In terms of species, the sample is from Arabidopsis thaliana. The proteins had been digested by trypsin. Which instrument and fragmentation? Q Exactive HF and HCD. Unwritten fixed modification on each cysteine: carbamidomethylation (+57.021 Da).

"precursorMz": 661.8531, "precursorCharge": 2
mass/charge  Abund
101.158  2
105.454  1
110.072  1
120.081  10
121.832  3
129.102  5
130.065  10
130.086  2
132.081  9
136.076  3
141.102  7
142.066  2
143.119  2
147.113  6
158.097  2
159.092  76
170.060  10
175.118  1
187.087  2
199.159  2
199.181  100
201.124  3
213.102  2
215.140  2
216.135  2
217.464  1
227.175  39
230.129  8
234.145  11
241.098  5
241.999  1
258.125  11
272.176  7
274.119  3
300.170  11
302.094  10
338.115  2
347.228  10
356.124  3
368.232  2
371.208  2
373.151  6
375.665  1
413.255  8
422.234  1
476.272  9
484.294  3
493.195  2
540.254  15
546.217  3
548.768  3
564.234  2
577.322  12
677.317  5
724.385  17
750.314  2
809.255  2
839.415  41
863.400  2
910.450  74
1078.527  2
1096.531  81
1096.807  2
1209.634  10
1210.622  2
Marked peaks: 147.11: y_1 +K; 234.15: y_2 +S; 347.23: y_3 +L; 476.27: y_4 +E; 577.32: y_5 +T; 724.39: y_6 +F; 839.42: y_7 +D; 910.45: y_8 +A; 1096.53: y_9 +W; 548.77: y_9^2; 227.18: b_2 +IL; 413.26: b_3 +W; 484.29: b_4 +A; 129.10: y_1-H2O; 130.09: y_1-NH3; 216.14: y_2-H2O; 1078.53: y_9-H2O; 540.25: y_9-NH3^2; 199.18: a_2; 201.12: internal LS; 230.13: internal WA-CO; 258.13: internal WA; 272.18: internal LW-CO; 300.17: internal LW; 371.21: internal LWA; 373.15: internal WAD; 493.20: internal DFTE; 120.08: imm. F; 159.09: imm. W
ID: ILWADFTELSK - 0.99
Modified residues: none | Molecular formula: C63H95N13O18 | Error: -0.1 ppm | Explained intensity: 82% | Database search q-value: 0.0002 | Observed mass: 1321.692 Da | Residues whose order the peaks leave open: none